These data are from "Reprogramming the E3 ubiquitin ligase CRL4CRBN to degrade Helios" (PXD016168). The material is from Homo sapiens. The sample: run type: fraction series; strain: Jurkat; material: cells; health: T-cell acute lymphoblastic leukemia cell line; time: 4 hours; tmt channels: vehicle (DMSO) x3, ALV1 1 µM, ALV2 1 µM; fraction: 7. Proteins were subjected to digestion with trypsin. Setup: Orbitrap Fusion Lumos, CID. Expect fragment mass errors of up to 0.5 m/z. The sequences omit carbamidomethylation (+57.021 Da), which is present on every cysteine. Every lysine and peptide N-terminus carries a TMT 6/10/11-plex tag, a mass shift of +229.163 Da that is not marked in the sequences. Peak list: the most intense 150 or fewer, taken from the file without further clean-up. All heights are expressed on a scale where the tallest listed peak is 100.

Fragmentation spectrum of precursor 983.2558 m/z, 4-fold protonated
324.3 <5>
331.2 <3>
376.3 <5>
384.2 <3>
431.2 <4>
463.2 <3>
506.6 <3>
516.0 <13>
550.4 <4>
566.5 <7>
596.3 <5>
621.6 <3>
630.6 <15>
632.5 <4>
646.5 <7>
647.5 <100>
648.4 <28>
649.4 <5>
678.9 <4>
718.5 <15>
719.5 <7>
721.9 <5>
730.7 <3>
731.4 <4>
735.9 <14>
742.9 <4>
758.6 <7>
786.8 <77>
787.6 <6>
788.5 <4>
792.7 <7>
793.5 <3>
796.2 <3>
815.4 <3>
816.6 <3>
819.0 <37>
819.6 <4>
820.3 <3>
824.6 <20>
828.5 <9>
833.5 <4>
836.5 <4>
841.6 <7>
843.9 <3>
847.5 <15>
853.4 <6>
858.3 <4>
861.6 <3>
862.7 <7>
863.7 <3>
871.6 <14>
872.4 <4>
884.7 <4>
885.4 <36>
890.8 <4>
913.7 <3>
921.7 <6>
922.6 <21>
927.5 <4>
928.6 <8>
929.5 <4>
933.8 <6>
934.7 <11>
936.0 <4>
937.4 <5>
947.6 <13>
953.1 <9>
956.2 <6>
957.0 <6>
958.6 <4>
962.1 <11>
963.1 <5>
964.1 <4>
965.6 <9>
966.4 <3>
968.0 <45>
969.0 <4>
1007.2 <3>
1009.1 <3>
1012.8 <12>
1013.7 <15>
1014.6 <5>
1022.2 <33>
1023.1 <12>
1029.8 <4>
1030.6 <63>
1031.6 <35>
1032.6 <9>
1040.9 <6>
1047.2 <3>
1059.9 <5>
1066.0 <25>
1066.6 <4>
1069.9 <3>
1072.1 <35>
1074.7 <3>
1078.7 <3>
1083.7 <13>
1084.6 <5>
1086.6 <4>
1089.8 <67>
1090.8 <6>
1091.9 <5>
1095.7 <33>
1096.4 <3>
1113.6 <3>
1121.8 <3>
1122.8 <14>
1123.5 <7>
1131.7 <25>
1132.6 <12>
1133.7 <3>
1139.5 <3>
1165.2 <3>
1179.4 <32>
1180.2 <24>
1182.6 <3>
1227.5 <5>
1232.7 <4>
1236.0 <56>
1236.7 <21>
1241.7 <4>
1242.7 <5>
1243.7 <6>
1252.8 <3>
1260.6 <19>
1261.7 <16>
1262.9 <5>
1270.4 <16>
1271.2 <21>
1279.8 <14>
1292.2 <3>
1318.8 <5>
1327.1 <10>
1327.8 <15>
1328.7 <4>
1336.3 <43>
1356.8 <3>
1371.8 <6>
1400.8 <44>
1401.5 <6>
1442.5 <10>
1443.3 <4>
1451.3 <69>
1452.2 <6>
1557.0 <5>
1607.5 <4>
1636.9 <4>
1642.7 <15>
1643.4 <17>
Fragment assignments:
376.3 y(1)+ +K
463.2 y(2)+ +S
550.4 y(3)+ +S
647.5 y(4)+ +P
718.5 y(5)+ +A
819.6 y(6)+ +T
1030.6 y(8)+ +PN
516.0 y(8)++
1131.7 y(9)+ +T
1260.6 y(10)+ +E
1336.3 y(24)++
871.6 b(13)++
965.6 b(15)++ +TS
1022.2 b(16)++ +I
1066.0 b(17)++ +S
1122.8 b(18)++ +N
1179.4 b(19)++ +I
1236.0 b(20)++ +I
1270.4 b(21)-H2O++
1642.7 b(28)++ or a(12)+
648.4 y(4)+ 13C
719.5 y(5)+ 13C
1031.6 y(8)+ 13C
1132.6 y(9)+ 13C
1261.7 y(10)+ 13C
Peptide candidates:
* EQFMENHNPINSATSISNIISIETPNTAPSSK (0.99)
Error: +1.5 ppm
Protein's organism: Homo sapiens